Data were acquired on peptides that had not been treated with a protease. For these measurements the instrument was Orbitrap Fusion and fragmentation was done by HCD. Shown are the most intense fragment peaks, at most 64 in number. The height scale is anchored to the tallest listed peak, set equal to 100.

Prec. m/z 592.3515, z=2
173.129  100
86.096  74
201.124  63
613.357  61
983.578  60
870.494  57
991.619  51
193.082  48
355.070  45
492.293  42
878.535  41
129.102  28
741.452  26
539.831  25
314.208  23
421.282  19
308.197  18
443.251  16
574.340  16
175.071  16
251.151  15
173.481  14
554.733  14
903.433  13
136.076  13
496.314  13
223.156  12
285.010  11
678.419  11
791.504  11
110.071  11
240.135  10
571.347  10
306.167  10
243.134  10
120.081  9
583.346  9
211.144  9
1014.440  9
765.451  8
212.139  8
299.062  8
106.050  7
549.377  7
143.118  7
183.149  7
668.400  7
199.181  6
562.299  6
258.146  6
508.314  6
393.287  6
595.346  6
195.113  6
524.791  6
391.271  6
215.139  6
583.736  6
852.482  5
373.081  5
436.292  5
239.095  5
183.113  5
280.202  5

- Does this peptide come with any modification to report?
  No, none.

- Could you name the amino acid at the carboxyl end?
  The residue is serine (S).

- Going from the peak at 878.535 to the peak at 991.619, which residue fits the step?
  The difference is 113.084, which corresponds to leucine or isoleucine (L/I), residue mass 113.084.

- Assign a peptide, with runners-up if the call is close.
  SLIEKPPILSS, probability 99%

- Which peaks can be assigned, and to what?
  86.10 immonium L/I
106.05 y1
173.13 a2
175.07 y2-H2O
183.11 b2-H2O
183.15 internal PI-CO
193.08 y2
195.11 internal PP
201.12 b2
211.14 internal PI
215.14 internal IE-CO
240.14 internal EK-H2O
243.13 internal IE
258.15 internal EK
306.17 y3
308.20 internal PPI
314.21 b3
421.28 internal PPIL
436.29 internal KPPI
443.25 b4
492.29 y9^2
496.31 b9^2
508.31 internal PPILS
539.83 b10^2
571.35 b5
583.35 p-H2O^2
595.35 y6-H2O
613.36 y6
668.40 b6
741.45 y7
765.45 b7
852.48 y8-H2O
870.49 y8
878.54 b8
983.58 y9
991.62 b9